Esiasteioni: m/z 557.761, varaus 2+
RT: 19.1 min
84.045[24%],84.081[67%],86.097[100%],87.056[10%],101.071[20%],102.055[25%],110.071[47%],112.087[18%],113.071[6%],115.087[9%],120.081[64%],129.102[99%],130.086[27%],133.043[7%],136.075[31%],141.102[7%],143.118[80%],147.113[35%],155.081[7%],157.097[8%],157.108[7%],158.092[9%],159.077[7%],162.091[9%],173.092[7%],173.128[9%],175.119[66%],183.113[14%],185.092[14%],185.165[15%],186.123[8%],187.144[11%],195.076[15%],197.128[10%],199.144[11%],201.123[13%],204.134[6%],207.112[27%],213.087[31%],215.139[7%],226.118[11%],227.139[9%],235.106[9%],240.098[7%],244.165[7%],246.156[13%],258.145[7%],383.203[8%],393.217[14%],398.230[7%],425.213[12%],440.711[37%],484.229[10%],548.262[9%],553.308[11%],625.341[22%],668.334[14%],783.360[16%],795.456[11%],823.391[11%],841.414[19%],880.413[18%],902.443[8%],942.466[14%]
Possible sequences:
1) FSPDDKYSR - secure
PTMs: none; Calculated monoisotopic mass: 1113.5091 Da; Matched intensity: 32%; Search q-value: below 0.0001; Protein: H/ACA ribonucleoprotein complex subunit 3 (NOP10, Q9NPE3); Species: Homo sapiens; Measured neutral mass: 1113.507 Da; Order not shown by the fragments: Y7-S8
Explained peaks: 84.081 imm. K-NH3 | 112.087 imm. R-NH3 | 120.081 imm. F | 136.075 imm. Y | 157.108 y1-H2O | 158.092 y1-NH3 | 175.119 y1 | 207.112 a2 | 235.106 b2 | 425.213 y3 | 440.711 y7(2+) | 484.229 y8(2+) | 553.308 y4 | 668.334 y5 | 783.360 y6 | 880.413 y7

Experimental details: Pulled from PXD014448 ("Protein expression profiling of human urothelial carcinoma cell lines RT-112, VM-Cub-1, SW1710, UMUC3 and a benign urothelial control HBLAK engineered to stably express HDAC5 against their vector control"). The sample was obtained from Homo sapiens. Conditions of this sample: strain: RT-112; material: cultured cells; genotype: HDAC5 overexpression (lentiviral); health: urothelial carcinoma; medium: DMEM GlutaMAX with 10% fetal calf serum. enzyme=trypsin. Fragment spectra were generated by HCD and measured on Q Exactive.